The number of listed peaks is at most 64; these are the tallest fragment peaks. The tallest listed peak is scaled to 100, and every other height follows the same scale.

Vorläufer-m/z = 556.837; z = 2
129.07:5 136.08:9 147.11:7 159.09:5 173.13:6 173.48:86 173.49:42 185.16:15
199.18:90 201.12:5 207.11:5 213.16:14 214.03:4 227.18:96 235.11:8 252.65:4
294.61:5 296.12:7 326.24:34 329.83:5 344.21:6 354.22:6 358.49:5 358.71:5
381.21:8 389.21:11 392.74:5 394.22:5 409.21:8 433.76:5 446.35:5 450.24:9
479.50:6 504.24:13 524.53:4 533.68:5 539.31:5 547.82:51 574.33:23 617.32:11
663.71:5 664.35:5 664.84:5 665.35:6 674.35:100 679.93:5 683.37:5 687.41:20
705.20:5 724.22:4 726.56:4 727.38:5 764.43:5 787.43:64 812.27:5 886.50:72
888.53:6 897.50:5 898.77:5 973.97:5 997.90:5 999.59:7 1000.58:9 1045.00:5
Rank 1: ILVLGLDNAGK (confidence 99%)
Formula: C50H89N13O15
Explained intensity: 54%
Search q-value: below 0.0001
Measured neutral mass: 1111.659 Da
Fragment ions:
129.07	int. AG
147.11	y1
185.16	int. LV-CO
199.18	a2
213.16	int. LV
227.18	b2
326.24	b3
389.21	y4
394.22	y8^2
504.24	y5
617.32	y6
674.35	y7
787.43	y8
886.50	y9
999.59	y10

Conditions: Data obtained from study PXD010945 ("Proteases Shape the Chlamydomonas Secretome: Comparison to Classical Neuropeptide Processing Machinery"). Source species: Chlamydomonas reinhardtii. Recorded for this sample: material: soluble secretome of mating gametes; extract: SDS-PAGE gel slice, tryptic digest. Proteins were cut into peptides with trypsin. These are HCD spectra acquired on Orbitrap Fusion.